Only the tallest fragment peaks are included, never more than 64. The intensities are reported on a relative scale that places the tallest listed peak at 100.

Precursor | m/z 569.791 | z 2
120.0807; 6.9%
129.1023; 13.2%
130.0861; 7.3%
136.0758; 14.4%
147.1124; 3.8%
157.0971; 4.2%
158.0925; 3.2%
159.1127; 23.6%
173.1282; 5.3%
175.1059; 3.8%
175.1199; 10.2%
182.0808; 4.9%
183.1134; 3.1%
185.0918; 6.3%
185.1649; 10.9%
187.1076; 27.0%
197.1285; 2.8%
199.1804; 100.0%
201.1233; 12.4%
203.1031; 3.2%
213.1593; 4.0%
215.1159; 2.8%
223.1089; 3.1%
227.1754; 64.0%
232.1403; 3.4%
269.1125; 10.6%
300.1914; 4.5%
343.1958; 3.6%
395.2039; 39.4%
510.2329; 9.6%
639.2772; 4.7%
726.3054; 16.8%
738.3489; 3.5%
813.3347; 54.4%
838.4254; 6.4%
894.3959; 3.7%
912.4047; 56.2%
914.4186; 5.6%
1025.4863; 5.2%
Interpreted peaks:
y_1 175.12
y_2 232.14
y_3 395.20
y_4 510.23
y_5 639.28
y_6 726.31
y_7 813.33
y_8 912.40
y_9 1025.49
b_2 227.18
y_1-NH3 158.09
y_2-NH3 215.12
y_8-H2O 894.40
a_2 199.18
int(VS-CO) 159.11
int(LV-CO) 185.16
int(VS) 187.11
int(LV) 213.16
int(LVS) 300.19
immonium Y 136.08
Proposed sequence: LLVSSEDYGR
Confidence: very high
Elemental formula: C49H79N13O18
Bond coverage: 9 of 9
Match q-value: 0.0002
Order not fixed by the main ion series: none

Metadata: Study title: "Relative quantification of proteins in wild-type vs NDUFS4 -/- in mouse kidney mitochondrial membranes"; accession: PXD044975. The origin of the sample is Mus musculus. The sample: material: kidney mitochondrial membranes; genotype: Ndufs4 knockout (-/-); health: Leigh syndrome model; time: age 4-5 weeks. The peptides come from proteins digested with trypsin. For these measurements the instrument was Q Exactive HF and fragmentation was done by HCD.